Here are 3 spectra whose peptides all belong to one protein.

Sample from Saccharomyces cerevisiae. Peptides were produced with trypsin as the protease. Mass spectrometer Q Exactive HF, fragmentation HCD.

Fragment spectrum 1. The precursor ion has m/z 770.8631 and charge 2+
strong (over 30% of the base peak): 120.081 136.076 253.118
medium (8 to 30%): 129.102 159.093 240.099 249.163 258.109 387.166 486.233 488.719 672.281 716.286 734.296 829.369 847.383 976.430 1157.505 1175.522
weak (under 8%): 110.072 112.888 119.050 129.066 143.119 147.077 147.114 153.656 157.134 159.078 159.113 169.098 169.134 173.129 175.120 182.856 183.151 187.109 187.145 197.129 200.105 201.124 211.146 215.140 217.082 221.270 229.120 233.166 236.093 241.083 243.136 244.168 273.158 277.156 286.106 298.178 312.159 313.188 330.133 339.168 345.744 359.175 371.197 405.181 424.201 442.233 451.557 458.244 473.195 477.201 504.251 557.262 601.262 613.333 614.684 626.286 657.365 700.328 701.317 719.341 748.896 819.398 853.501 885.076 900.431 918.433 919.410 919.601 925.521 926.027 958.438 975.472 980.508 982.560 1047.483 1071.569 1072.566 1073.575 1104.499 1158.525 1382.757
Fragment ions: 253.118 y2 +YA; 258.109 b2 +EQ; 405.181 b3 +F; 504.251 b4 +V; 734.296 b6 +DD; 847.383 b7 +L; 976.430 b8 +E; 1104.499 b9 +Q; 1175.522 b10 +A; 240.099 b2-H2O; 241.083 b2-NH3; 387.166 b3-H2O; 486.233 b4-H2O; 601.262 b5-H2O; 716.286 b6-H2O; 829.369 b7-H2O; 1157.505 b10-H2O; 200.105 int. QA; 201.124 int. DL-CO; 215.140 int. LE-CO; 229.120 int. DL; 243.136 int. LE; 277.156 int. LY; 313.188 int. QAL; 330.133 int. VDD; 442.233 int. LEQA; 477.201 int. FVDD; 120.081 Imm-F; 136.076 Imm-Y
Possible identities:
#1 EQFVDDLEQALYA: 99%

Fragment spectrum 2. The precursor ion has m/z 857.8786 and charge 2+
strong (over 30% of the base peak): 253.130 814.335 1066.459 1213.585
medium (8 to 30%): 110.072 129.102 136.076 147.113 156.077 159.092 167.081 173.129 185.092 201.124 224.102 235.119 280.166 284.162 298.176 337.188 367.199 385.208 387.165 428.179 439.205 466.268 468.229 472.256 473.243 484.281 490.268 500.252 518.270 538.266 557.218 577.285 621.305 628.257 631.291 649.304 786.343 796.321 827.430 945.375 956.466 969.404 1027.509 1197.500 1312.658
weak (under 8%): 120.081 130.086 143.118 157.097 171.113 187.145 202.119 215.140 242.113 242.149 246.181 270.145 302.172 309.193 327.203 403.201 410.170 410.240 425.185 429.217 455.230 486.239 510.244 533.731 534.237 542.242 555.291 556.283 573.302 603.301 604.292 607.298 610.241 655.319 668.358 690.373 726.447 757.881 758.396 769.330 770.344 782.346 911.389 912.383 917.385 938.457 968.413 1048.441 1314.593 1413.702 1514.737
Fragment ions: 156.077 y1 +H; 253.130 y2 +P; 439.205 y3 +W; 510.244 y4 +A; 912.383 y8; 969.404 y9 +G; 1066.459 y10 +P; 533.731 y10^2; 1197.500 y11 +M; 649.304 b6; 235.119 y2-H2O; 1048.441 y10-H2O; 387.165 b4-H2O; 500.252 b5-H2O; 631.291 b6-H2O; 621.305 a6; 224.102 int. GPS-H2O; 242.113 int. GPS; 280.166 int. PSL-H2O; 298.176 int. PSL; 428.179 int. PGGSE; 429.217 int. PSLM; 557.218 int. PGGSEE; 110.072 Imm-H; 136.076 Imm-Y; 159.092 Imm-W; 534.237 y10^2 13C
Possible identities:
#1 YGPSLMPGGSEEAWPH: 99%

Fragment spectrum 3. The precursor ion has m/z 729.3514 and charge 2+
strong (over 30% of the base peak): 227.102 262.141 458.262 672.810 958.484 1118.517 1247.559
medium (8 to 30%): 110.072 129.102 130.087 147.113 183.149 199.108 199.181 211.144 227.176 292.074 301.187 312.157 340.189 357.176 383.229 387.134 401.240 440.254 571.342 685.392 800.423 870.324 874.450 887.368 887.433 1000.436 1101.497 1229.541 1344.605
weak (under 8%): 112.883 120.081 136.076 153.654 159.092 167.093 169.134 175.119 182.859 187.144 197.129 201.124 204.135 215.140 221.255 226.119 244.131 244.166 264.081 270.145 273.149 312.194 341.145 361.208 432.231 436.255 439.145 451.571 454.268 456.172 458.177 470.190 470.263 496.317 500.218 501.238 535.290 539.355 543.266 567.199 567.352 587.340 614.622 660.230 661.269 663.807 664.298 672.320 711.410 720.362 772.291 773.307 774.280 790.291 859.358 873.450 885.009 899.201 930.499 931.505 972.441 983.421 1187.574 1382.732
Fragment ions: 147.113 y1 +K; 262.141 y2 +D; 361.208 y3 +V; 458.262 y4 +P; 571.342 y5 +L; 685.392 y6 +N; 800.423 y7 +D; 958.484 y9 +AS; 1118.517 y10 +C[Carbamidomethyl]; 1247.559 y11 +E; 1344.605 y12 +P; 672.810 y12^2; 211.144 b2 +LP; 340.189 b3 +E; 500.218 b4 +C[Carbamidomethyl]; 773.307 b7 +ASD; 887.368 b8 +N; 1000.436 b9 +L; 129.102 y1-H2O; 130.087 y1-NH3; 244.131 y2-H2O; 440.254 y4-H2O; 1101.497 y10-NH3; 1229.541 y11-H2O; 663.807 y12-H2O^2; 664.298 y12-NH3^2; 870.324 b8-NH3; 983.421 b9-NH3; 183.149 a2; 312.194 a3; 859.358 a8; 972.441 a9; 169.134 int. PV-CO; 197.129 int. PV; 199.108 int. PE-CO; 227.102 int. PE; 312.157 int. PVD; 387.134 int. PEC[Carbamidomethyl]; 660.230 int. PEC[Carbamidomethyl]ASD
Possible identities:
#1 LPEC[Carbamidomethyl]ASDNLPVDK: 99%

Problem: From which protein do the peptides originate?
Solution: 6-phosphogluconate dehydrogenase, decarboxylating 1 (GND1, P38720).

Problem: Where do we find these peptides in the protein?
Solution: YGPSLMPGGSEEAWPH (136-151), EQFVDDLEQALYA (316-328), LPECASDNLPVDK (457-469).

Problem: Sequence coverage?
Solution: 42 of 489 residues (9%).